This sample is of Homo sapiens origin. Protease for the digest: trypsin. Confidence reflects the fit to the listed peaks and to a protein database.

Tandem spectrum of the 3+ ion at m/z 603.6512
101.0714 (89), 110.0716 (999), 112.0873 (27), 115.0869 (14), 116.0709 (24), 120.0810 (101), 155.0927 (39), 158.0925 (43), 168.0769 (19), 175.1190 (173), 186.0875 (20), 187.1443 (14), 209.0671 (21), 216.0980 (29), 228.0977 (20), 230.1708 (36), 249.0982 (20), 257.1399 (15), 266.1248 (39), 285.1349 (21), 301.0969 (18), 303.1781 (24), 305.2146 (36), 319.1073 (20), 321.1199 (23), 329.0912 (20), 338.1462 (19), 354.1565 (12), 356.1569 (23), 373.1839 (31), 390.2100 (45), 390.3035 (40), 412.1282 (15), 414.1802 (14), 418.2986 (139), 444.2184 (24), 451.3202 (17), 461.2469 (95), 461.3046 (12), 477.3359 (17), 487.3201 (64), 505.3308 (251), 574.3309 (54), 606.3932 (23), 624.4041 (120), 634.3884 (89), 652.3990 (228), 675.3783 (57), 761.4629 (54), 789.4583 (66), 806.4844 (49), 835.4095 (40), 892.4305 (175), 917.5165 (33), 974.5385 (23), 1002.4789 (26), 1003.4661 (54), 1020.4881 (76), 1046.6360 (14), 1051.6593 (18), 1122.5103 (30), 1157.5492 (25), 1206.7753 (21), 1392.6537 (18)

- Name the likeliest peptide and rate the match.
  (tmtpro)-LSFHQGC(cam)TIASQR
Est. probability: 99%

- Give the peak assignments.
  175.1190 y1 +R
303.1781 y2 +Q
390.2100 y3 +S
461.2469 y4 +A
574.3309 y5 +I
675.3783 y6 +T
835.4095 y7 +C(cam)
892.4305 y8 +G
1020.4881 y9 +Q
1157.5492 y10 +H
418.2986 b1 +(tmtpro)-L
505.3308 b2 +S
652.3990 b3 +F
789.4583 b4 +H
917.5165 b5 +Q
974.5385 b6 +G
158.0925 y1-NH3
373.1839 y3-NH3
444.2184 y4-NH3
1002.4789 y9-H2O
1003.4661 y9-NH3
487.3201 b2-H2O
634.3884 b3-H2O
390.3035 a1
477.3359 a2
624.4041 a3
761.4629 a4
186.0875 int QG
216.0980 int SQ
257.1399 int FH-CO
266.1248 int HQ
285.1349 int FH
301.0969 int GC(cam)T-H2O
319.1073 int GC(cam)T
101.0714 Q immonium
110.0716 H immonium
112.0873 R-NH3 immonium
120.0810 F immonium
305.2146 whole tag

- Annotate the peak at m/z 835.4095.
  The m/z 835.4095 peak is y7, meaning the last 7 residues (CTIASQR), charge 1+.

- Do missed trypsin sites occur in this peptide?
  No missed sites.

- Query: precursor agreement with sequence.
  -0.3 ppm, based on a calculated m/z of 603.6514.

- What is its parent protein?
  CD70 antigen (CD70, P32970), residues 145 to 157.